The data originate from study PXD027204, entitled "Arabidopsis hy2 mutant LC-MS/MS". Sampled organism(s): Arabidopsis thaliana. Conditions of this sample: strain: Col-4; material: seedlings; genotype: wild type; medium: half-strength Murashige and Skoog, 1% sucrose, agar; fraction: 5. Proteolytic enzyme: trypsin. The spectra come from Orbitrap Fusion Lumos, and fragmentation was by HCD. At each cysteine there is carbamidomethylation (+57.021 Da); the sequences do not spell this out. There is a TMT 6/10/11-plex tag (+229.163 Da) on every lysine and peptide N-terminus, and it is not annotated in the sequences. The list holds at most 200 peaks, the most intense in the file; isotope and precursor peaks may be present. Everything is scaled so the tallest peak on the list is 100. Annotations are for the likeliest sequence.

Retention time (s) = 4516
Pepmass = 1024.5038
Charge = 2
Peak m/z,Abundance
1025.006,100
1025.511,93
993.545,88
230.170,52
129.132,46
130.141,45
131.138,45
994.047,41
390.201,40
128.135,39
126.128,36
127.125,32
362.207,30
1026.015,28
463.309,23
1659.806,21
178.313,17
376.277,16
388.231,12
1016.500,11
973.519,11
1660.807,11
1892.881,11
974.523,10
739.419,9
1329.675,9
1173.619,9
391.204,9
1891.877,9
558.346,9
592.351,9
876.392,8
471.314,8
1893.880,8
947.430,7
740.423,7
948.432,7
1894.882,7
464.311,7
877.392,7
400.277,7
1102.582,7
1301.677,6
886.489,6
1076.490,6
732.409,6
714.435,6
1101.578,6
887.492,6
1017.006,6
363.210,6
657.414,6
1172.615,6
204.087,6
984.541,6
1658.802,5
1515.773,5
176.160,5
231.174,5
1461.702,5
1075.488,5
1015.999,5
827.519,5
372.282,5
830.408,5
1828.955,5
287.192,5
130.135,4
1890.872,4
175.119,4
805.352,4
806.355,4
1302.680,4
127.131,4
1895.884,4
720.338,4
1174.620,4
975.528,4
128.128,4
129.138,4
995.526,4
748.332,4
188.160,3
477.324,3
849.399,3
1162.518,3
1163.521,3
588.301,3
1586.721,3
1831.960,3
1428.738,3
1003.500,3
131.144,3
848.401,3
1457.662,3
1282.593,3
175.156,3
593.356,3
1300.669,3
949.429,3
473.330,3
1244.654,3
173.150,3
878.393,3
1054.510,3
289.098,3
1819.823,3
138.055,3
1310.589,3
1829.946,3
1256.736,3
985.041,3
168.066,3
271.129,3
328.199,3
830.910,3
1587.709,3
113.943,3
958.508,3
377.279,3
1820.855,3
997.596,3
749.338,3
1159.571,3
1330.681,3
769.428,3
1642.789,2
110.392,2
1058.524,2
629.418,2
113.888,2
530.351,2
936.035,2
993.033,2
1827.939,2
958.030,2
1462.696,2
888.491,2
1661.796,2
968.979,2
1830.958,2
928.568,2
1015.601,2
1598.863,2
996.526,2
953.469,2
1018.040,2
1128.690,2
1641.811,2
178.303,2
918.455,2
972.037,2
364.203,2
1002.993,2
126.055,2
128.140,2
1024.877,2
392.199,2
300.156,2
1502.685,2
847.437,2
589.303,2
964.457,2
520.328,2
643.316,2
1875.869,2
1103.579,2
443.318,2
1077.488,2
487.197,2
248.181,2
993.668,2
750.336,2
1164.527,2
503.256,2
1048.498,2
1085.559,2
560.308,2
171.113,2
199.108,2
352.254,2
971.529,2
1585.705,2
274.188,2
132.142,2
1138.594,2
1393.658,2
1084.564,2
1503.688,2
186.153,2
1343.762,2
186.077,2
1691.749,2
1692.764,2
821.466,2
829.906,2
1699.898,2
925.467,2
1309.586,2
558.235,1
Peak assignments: 126.128: reporter ion | 127.125: reporter ion | 127.131: reporter ion | 128.128: reporter ion | 128.135: reporter ion | 128.140: reporter ion | 129.132: reporter ion | 129.138: reporter ion | 130.135: reporter ion | 130.141: reporter ion | 131.138: reporter ion | 131.144: reporter ion | 132.142: reporter ion isotope | 230.170: cleaved tag | 231.174: cleaved tag isotope | 289.098: CGA internal | 362.207: a(1) | 363.210: a(1) isotope | 376.277: y(1) | 377.279: y(1) isotope | 390.201: b(1) | 391.204: b(1) isotope | 463.309: y(2) | 464.311: y(2) isotope | 487.197: PTCGA internal | 558.235: PTCGAA internal | 560.308: a(3) | 588.301: b(3) | 589.303: b(3) isotope | 592.351: y(3) | 593.356: y(3) isotope | 720.338: a(4) | 739.419: y(4) | 740.423: y(4) isotope | 748.332: b(4) | 749.338: b(4) isotope | 750.336: b(4) 2nd isotope | 805.352: b(5) | 806.355: b(5) isotope | 829.906: y(13) 2+ | 848.401: a(6) | 876.392: b(6) | 877.392: b(6) isotope | 878.393: b(6) 2nd isotope | 886.489: y(5) | 887.492: y(5) isotope | 888.491: y(5) 2nd isotope | 947.430: b(7) | 948.432: b(7) isotope | 949.429: b(7) 2nd isotope | 973.519: y(6) | 974.523: y(6) isotope | 975.528: y(6) 2nd isotope | 1015.999: prec-NH3 2+ | 1016.500: prec-NH3 2+ isotope | 1017.006: prec-NH3 2+ 2nd isotope | 1075.488: b(8) | 1076.490: b(8) isotope | 1077.488: b(8) 2nd isotope | 1101.578: y(7) | 1102.582: y(7) isotope | 1103.579: y(7) 2nd isotope | 1162.518: b(9) | 1163.521: b(9) isotope | 1164.527: b(9) 2nd isotope | 1172.615: y(8) | 1300.669: y(10) | 1309.586: b(10) | 1585.705: b(12) | 1586.721: b(12) isotope | 1658.802: y(13)
Match: CPTCGAAQSFFESK
Confidence: firm, 99%
Lower-ranked matches: nothing close
Elemental formula: C83[13C]8H140N20[15N]2O27S2
Monoisotopic mass: 2046.9909 Da
Cleavages seen: 12 of 13
Protein match: (thale cress) hypothetical protein (AXX17_At1g48980, A0A178W6Q7)
Species: Arabidopsis thaliana
Precursor neutral mass: 2046.993 Da